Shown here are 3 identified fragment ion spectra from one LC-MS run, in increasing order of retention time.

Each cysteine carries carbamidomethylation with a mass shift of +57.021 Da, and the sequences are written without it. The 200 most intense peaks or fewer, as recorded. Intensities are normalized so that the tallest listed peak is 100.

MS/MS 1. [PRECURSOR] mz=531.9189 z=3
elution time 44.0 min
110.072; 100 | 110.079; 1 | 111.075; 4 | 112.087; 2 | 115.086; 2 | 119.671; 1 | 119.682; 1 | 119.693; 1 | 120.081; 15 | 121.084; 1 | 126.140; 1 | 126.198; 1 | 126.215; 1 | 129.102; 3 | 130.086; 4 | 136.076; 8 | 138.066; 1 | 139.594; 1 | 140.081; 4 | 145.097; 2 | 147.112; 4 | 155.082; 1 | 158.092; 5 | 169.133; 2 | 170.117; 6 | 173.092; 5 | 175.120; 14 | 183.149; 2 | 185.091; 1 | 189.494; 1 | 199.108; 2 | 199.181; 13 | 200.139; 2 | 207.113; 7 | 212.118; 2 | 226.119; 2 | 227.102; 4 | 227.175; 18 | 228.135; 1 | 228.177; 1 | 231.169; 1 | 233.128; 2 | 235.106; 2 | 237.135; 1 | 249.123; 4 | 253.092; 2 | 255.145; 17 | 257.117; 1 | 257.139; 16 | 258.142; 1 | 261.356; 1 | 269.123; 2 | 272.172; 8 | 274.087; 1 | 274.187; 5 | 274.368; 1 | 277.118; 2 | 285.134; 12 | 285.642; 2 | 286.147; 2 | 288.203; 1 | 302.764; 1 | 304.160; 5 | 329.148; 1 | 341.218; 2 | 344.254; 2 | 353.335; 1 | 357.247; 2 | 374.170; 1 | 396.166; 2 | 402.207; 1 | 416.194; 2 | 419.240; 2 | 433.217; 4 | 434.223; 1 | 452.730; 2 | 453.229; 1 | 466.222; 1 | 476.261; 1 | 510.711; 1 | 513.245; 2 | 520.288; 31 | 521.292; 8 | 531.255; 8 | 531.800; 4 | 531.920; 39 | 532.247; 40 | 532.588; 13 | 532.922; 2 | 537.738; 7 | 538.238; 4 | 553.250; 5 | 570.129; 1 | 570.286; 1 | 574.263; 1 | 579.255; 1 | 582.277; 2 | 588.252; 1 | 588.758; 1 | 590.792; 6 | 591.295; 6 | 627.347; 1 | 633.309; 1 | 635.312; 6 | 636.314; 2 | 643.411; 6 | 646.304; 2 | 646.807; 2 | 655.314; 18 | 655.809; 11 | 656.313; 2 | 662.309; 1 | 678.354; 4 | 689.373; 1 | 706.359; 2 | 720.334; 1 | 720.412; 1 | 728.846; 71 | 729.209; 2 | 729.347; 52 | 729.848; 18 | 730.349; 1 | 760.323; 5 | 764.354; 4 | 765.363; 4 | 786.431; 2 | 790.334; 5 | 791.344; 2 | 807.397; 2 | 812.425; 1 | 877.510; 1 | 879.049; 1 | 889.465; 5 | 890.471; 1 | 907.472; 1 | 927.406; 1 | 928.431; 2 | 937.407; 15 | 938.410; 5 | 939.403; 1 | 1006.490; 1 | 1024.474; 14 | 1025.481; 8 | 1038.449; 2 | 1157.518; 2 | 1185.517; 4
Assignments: 110.072 imm. H, 111.075 imm. H isotope, 112.087 imm. R-NH3, 120.081 imm. F, 121.084 imm. F isotope, 136.076 imm. Y, 158.092 y1-NH3, 175.120 y1, 249.123 internal-TF, 255.145 y2-NH3, 257.139 a2, 258.142 a2 isotope, 272.172 y2, 277.118 internal-FE, 285.134 b2, 285.642 b4++, 374.170 y6-NH3++, 396.166 b3-H2O, 402.207 y3-NH3, 419.240 y3, 433.217 internal-FER, 434.223 internal-FER isotope, 520.288 y4, 521.292 y4 isotope, 531.920 precursor+++, 537.738 b8++, 538.238 b8++ isotope, 553.250 b4-NH3, 570.286 b4, 579.255 b9-H2O++, 582.277 y9-NH3++, 588.252 b9++, 588.758 b9++ isotope, 590.792 y9++, 591.295 y9++ isotope, 635.312 y5, 636.314 y5 isotope, 646.304 y10-H2O++, 646.807 y10-NH3++, 655.314 y10++, 655.809 y10++ isotope, 656.313 y10++ 2nd isotope, 720.334 y11-NH3++, 728.846 y11++, 729.347 y11++ isotope, 729.848 y11++ 2nd isotope, 730.349 y11++ 3rd isotope, 764.354 y6, 765.363 y6 isotope, 927.406 y7, 1024.474 y8, 1025.481 y8 isotope, 1157.518 b9-H2O
Possible identities:
1) HFERPYEDTFPR	almost certain, 99%

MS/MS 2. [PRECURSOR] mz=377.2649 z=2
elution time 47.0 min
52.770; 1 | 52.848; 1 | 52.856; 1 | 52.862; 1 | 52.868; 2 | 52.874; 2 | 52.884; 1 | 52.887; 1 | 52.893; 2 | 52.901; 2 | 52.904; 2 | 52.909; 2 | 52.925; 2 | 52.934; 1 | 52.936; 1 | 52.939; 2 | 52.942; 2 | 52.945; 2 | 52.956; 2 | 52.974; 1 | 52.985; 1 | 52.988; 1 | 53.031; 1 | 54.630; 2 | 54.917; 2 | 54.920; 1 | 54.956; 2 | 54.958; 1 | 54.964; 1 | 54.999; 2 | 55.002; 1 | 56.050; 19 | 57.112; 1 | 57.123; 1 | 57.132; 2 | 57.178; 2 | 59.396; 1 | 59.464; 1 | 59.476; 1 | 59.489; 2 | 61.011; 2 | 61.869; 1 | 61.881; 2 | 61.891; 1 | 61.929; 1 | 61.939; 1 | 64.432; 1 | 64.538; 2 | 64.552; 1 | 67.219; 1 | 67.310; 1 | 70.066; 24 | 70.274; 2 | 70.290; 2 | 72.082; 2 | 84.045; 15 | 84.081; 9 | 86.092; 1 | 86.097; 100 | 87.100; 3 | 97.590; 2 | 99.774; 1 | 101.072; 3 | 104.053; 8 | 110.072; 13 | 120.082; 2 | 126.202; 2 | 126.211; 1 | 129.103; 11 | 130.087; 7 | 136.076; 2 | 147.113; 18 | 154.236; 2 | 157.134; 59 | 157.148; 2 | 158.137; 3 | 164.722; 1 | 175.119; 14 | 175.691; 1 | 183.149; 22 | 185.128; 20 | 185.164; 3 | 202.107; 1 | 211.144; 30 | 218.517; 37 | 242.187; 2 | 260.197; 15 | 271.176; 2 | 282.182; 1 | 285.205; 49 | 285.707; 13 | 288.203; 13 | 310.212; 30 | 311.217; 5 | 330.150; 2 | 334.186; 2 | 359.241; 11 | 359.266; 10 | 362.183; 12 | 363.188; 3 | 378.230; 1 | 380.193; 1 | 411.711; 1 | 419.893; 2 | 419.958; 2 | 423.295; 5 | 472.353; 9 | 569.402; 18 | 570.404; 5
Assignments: 70.066 imm. P, 72.082 imm. V, 84.081 imm. K-NH3, 86.097 imm. L/I, 87.100 imm. L/I isotope, 129.103 y1-H2O, 130.087 y1-NH3, 147.113 y1, 157.134 a2, 158.137 a2 isotope, 183.149 internal-PI-CO, 185.128 b2, 211.144 internal-PI, 242.187 y2-H2O, 260.197 y2, 282.182 b3, 285.205 y5++, 285.707 y5++ isotope, 310.212 internal-PIV, 311.217 internal-PIV isotope, 359.266 y3, 423.295 internal-PIVL, 472.353 y4, 569.402 y5, 570.404 y5 isotope
Possible identities:
1) LAPIVLK	highly likely, 95%

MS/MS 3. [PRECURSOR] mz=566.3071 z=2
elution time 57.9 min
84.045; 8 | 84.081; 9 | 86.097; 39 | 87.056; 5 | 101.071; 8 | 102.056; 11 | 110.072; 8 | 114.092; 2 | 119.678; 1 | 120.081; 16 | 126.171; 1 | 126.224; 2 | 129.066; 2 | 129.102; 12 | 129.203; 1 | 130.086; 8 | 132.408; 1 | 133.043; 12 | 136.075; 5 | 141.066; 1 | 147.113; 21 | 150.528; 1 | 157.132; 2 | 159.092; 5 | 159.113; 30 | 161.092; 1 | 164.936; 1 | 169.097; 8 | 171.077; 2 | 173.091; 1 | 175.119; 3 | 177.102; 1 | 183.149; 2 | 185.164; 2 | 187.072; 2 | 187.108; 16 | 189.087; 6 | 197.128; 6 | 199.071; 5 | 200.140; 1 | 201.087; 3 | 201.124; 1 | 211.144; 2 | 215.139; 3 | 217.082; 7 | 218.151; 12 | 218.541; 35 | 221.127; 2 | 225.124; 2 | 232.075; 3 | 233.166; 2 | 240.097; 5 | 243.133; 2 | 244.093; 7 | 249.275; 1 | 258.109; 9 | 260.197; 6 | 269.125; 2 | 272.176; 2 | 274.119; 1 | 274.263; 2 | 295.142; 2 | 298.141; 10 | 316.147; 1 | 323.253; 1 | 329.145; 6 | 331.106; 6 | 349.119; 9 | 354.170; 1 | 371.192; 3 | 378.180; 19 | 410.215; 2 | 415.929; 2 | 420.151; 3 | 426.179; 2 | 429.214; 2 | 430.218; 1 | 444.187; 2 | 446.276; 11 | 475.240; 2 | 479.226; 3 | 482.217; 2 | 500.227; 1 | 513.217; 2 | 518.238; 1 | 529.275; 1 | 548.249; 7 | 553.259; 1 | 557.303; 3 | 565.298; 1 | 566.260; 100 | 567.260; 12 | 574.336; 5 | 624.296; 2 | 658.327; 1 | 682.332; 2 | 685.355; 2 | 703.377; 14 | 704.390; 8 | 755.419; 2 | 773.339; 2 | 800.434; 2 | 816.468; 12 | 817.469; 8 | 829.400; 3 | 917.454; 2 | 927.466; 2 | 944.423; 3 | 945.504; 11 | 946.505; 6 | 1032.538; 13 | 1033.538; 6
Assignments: 84.045 imm. E-H2O, 84.081 imm. K-NH3, 86.097 imm. L/I, 101.071 imm. Q, 102.056 imm. E, 129.102 y1-H2O, 130.086 y1-NH3, 147.113 y1, 159.092 imm. W, 159.113 a2, 169.097 b2-H2O, 187.108 b2, 260.197 y2, 298.141 b3-H2O, 316.147 b3, 371.192 internal-IEQ, 426.179 internal-EQW-H2O, 444.187 internal-EQW, 446.276 y3, 557.303 precursor-H2O++, 574.336 y4, 703.377 y5, 816.468 y6, 817.469 y6 isotope, 945.504 y7, 946.505 y7 isotope, 1032.538 y8, 1033.538 y8 isotope
Possible identities:
1) VSEIEQWIK	almost certain, 99%

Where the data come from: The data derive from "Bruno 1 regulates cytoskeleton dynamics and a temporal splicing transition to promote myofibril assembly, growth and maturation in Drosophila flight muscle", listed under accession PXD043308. The biological material was derived from Drosophila melanogaster. The sample: material: flight muscle. Proteins were proteolysed with trypsin. For these measurements the instrument was Q Exactive HF and fragmentation was done by HCD.